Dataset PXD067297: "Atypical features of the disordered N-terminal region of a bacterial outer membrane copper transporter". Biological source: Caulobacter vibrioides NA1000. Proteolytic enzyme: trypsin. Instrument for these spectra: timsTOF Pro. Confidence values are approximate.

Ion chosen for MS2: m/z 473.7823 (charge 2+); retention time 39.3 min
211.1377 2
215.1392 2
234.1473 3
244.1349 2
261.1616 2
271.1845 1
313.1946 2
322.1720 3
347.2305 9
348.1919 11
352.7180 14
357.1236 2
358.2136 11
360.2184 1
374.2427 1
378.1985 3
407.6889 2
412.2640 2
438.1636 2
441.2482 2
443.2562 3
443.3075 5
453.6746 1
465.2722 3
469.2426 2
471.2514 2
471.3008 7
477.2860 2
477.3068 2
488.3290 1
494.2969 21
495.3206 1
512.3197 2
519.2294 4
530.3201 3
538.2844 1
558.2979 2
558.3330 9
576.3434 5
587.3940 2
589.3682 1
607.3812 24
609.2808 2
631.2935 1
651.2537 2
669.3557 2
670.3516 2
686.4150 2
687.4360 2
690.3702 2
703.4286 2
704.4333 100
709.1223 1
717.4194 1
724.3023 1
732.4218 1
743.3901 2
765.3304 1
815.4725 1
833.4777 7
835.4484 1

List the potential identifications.
  LEPLFLSK (very strong)

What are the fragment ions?
215.1392: a2+, 234.1473: y2+, 261.1616: int LF, 322.1720: b3-H2O+, 347.2305: y3+, 348.1919: int FLS, 352.7180: y6++, 358.2136: int PLF, 374.2427: int LFL, 465.2722: precursor-NH3++, 494.2969: y4+, 589.3682: y5-H2O+, 607.3812: y5+, 704.4333: y6+, 815.4725: y7-H2O+, 833.4777: y7+